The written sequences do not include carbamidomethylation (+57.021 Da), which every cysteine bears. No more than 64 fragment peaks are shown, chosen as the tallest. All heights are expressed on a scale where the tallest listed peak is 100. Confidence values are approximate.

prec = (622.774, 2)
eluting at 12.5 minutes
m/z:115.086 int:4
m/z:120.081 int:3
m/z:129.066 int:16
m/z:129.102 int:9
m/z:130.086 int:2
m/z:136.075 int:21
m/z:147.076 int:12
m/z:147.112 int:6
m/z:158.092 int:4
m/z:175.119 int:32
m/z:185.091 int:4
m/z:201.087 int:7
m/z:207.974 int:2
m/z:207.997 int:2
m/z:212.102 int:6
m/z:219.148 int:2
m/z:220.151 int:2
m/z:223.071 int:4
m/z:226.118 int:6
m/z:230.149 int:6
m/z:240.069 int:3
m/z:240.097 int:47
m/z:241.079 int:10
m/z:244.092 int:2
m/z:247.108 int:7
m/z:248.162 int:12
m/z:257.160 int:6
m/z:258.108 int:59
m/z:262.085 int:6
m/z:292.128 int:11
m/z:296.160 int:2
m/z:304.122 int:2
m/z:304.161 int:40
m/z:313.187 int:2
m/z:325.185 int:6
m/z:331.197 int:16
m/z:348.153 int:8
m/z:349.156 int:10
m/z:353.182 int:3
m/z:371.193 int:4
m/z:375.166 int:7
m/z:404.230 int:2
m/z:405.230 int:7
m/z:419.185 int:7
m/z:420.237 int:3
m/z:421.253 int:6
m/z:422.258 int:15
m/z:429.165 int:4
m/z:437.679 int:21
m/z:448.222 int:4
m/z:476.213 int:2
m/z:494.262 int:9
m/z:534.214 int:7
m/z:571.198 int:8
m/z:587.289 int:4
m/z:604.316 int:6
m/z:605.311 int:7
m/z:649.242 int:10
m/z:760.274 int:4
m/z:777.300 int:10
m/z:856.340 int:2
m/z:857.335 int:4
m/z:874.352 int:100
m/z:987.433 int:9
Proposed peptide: EQIPQDDDER
Reliability: 99%
Explained intensity: 58%
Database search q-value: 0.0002
Precursor neutral mass: 1243.533 Da
Order taken from the database: E1-Q2
Assignments: 175.119 y1 +R; 304.161 y2 +E; 419.185 y3 +D; 534.214 y4 +D; 649.242 y5 +D; 777.300 y6 +Q; 874.352 y7 +P; 437.679 y7++; 987.433 y8 +I; 258.108 b2 +EQ; 371.193 b3 +I; 158.092 y1-NH3; 760.274 y6-NH3; 856.340 y7-H2O; 429.165 y7-NH3++; 240.097 b2-H2O; 241.079 b2-NH3; 353.182 b3-H2O; 226.118 int. PQ; 244.092 int. QD; 571.198 int. PQDDD

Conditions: The protease used was trypsin. Instrument: Q Exactive, HCD.